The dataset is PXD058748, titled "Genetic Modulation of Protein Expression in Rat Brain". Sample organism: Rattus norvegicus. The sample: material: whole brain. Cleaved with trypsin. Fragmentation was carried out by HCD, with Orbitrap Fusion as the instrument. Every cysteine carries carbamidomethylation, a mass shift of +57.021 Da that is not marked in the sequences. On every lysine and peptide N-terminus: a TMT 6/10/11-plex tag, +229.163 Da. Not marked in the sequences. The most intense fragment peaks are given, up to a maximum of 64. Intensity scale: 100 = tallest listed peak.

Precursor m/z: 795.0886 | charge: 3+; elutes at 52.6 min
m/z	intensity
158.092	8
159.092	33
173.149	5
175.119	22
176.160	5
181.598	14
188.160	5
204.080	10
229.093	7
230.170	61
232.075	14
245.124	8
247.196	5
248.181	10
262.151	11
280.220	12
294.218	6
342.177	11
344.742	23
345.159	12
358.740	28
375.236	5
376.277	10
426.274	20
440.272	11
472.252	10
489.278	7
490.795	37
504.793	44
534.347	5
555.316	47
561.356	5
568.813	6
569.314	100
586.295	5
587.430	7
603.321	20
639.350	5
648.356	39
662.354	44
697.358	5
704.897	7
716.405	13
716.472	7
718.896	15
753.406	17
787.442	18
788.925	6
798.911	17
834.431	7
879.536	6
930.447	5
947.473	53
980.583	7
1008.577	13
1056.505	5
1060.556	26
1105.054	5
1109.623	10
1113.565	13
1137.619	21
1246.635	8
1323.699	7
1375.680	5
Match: KEYEEWICAINNISR (99%)
Mods: only the fixed ones
Formula: C100[13C]8H169N25[15N]2O31S
Theoretical neutral mass: 2382.2408 Da
Precursor error: +1.3 ppm
Matched intensity: 70%
Protein: DCC-interacting protein 13-beta (Appl2, B4F779)
Neutral mass: 2382.244 Da
Peak labels: {"y1-NH3": 158.09, "imm. W": 159.09, "y1": 175.12, "CA-CO internal": 204.08, "NN internal": 229.09, "whole tag": 230.17, "CA internal": 232.08, "y2-NH3": 245.12, "y2": 262.15, "b1^2": 294.22, "INN internal": 342.18, "ICA internal": 345.16, "b2^2": 358.74, "y3": 375.24, "b3^2": 440.27, "y4-NH3": 472.25, "y4": 489.28, "b4^2": 504.79, "b5^2": 569.31, "y5-NH3": 586.30, "b1": 587.43, "y5": 603.32, "b6^2": 662.35, "y6": 716.41, "b2": 716.47, "b7^2": 718.90, "y7": 787.44, "b8^2": 798.91, "b9^2": 834.43, "b3": 879.54, "y8-NH3": 930.45, "y8": 947.47, "a4": 980.58, "b4": 1008.58, "y9": 1060.56, "a5": 1109.62, "b5": 1137.62, "y10": 1246.64, "b6": 1323.70, "y11": 1375.68}